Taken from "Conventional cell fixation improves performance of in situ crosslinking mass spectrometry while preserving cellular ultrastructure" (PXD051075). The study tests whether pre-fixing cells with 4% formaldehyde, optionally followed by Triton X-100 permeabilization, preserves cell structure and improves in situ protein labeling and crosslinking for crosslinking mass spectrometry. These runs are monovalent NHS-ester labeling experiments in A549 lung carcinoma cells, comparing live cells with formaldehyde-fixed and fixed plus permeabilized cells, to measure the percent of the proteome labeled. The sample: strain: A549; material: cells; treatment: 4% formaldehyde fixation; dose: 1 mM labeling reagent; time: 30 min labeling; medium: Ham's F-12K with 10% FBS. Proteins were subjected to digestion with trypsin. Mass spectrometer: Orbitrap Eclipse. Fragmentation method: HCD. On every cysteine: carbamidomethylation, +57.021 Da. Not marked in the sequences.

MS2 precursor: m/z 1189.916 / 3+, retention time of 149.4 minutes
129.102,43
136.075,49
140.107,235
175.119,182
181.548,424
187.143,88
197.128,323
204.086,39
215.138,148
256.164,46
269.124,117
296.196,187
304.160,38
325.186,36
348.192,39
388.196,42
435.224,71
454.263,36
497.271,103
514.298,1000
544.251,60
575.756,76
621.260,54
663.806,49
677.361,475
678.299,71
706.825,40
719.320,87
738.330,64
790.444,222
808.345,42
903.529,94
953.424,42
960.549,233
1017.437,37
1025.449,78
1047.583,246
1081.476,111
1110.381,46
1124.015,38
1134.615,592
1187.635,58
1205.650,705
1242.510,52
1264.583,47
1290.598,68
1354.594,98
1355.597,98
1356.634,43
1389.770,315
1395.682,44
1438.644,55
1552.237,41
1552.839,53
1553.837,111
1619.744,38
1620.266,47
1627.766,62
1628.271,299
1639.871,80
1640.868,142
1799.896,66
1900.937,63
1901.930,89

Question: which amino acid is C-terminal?
R = arginine.

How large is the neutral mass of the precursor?
Neutral mass: 3566.726 Da; formula: (m/z − 1.00728) × 3.

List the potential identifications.
- ITVPGNFQGHSGAQCITCSYK[Propionyl]ASSGLLYPLER (90%)

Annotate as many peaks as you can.
ion	m/z
y4+	514.298
y11+	1205.650
y10+	1134.615
y5+	677.361
b2-H2O+	197.128
y12+	1389.770
y9+	1047.583
y8+	960.549
y6+	790.444
b3-H2O+	296.196
y1+	175.119
b2+	215.138
y14+ iso1	1640.868
PGN internal	269.124
b20-NH3++	1081.476
y4-NH3+	497.271
y7+	903.529
y16+ iso1	1901.930
a2+	187.143
y14+	1639.871
SYK[Propionyl] internal	435.224
y15+	1799.896
y16+	1900.937
y29++	1627.766
PGNFQ internal	544.251
y11-H2O+	1187.635
y13+	1552.839
Imm-Y	136.075
K[Propionyl]A internal	256.164
YK[Propionyl] internal	348.192
y2+	304.160

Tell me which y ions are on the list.
y1, y2, y4, y5, y6, y7, y8, y9, y10, y11, y12, y13, y14, y15, y16 and y29.

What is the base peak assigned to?
The peak at m/z 514.298 is assigned to y4+, which represents the last 4 residues (PLER), charge 1+.